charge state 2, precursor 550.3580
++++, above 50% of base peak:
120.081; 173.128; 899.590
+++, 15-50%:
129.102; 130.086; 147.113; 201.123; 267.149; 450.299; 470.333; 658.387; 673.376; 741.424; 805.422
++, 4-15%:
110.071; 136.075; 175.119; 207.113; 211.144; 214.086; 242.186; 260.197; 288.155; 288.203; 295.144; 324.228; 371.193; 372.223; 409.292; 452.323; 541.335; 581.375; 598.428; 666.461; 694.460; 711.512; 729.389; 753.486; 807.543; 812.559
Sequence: SLSTLKPLLK
ID confidence: 99%
Close rivals: n/a
Modified residues: none; Calculated monoisotopic mass: 1098.7012 Da; Error: +0.2 ppm; Matched intensity: 58%; From protein: Pyridine nucleotide-disulfide oxidoreductase domain-containing protein 2 (PYROXD2, Q8N2H3); Residues: 198-207; Protein's organism: Homo sapiens; Residues the ladder does not order: S1-L2, P7-L8
Annotation: 129.10 = y1-H2O, 130.09 = y1-NH3, 147.11 = y1, 173.13 = a2, 201.12 = b2, 211.14 = internal PL, 242.19 = y2-H2O, 260.20 = y2, 288.16 = b3, 324.23 = internal PLL, 371.19 = b4-H2O, 450.30 = y8^2, 452.32 = y4-H2O, 470.33 = y4, 598.43 = y5, 711.51 = y6, 812.56 = y7, 899.59 = y8

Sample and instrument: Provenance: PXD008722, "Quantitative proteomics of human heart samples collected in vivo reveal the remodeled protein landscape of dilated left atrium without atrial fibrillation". The sample derives from Homo sapiens. Recorded for this sample: material: right atrium biopsy; clinical group: mitral valve regurgitation; fraction: 6. Proteins were digested with trypsin. The peptide ions were fragmented by HCD; the mass spectrometer was Q Exactive.